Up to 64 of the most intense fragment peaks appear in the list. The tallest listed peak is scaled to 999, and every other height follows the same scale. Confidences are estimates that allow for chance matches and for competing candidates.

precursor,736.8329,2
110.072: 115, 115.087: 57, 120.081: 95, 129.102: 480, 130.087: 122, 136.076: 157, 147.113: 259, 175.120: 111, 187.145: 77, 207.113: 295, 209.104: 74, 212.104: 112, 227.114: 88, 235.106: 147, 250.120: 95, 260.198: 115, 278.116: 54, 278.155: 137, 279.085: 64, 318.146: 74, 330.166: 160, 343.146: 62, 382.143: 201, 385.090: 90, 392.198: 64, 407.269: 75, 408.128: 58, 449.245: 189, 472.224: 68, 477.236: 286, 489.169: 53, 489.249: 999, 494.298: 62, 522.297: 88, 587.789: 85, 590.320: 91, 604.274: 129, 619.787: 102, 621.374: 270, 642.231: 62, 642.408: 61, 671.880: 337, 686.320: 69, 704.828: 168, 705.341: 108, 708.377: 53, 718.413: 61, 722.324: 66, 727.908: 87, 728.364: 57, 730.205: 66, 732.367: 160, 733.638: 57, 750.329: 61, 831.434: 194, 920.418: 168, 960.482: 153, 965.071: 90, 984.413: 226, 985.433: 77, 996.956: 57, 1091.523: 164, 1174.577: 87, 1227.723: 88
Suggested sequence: SFM(ox)MEVKDPNMK (0.99)
Modifications: oxidation on M3; Calculated mass: 1471.6509 Da; Precursor mass error: +0.2 ppm; Share of listed intensity explained: 53%; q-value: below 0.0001; Protein's organism: Mus musculus; Precursor neutral mass: 1471.651 Da; Residues the ladder does not order: S1-F2
Fragment matches: 120.08: Imm-F, 129.10: y1-H2O, 130.09: y1-NH3, 147.11: y1, 207.11: a2, 212.10: internal-PN, 235.11: b2, 278.16: y2, 279.09: internal-M(ox)M, 318.15: b3-CH4SO, 343.15: internal-PNM, 382.14: b3, 392.20: y3, 408.13: internal-M(ox)ME, 472.22: y4-NH3, 489.25: y4, 604.27: y5, 619.79: y10^2+, 642.23: b5, 732.37: y6, 831.43: y7, 920.42: b8-CH4SO, 960.48: y8, 984.41: b8, 1091.52: y9

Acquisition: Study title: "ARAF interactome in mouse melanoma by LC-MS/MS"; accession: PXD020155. Organism: Mus musculus. Recorded for this sample: strain: NRAS-mutated mouse melanoma cells; material: cultured melanoma cells; medium: HAM F-12 with 10% fetal bovine serum; extract: anti-ARAF immunoprecipitation, on-bead tryptic digest. Protease for the digest: trypsin. Instrument and fragmentation method: Q Exactive HF-X, HCD.